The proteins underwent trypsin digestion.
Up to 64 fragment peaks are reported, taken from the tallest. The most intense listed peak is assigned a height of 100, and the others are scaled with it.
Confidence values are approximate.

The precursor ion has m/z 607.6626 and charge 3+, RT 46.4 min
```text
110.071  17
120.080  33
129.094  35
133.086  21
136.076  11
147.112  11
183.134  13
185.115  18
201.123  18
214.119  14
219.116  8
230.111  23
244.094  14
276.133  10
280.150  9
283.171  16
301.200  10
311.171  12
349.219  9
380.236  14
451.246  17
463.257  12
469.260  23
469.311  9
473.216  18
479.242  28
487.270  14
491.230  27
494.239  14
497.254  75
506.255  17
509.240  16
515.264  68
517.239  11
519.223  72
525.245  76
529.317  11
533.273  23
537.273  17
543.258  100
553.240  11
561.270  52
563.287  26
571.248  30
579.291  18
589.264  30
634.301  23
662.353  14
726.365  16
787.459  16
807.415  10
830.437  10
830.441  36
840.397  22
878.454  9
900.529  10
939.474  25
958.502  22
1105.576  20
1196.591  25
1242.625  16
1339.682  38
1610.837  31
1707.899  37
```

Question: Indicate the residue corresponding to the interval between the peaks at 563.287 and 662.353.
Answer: The difference is 99.066, which corresponds to valine (V), residue mass 99.068.

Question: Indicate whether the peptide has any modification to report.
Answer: Nope.

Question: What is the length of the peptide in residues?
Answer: The peptide has 18 residues.

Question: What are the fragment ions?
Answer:
- 147.112: y1 +K
- 506.255: y4 +PFD
- 563.287: y5 +G
- 662.353: y6 +V
- 830.441: y8 +PA
- 451.246: y9^2 +A
- 958.502: y10 +G
- 1105.576: y11 +F
- 1242.625: y12 +H
- 1339.682: y13 +P
- 1610.837: y16 +SLA
- 1707.899: y17 +P
- 487.270: b10-18^2
- 276.133: internal-FGA
- 110.071: H immonium
- 120.080: F immonium

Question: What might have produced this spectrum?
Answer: IPSLAPHFGAPAVGPFDK
Assignment confidence: 99%
Alternative assignments: nothing close

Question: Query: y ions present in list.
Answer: y1, y4, y5, y6, y8, y9, y10, y11, y12, y13, y16 and y17.

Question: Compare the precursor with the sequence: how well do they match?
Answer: Calc. m/z 607.6613, error +2.1 ppm.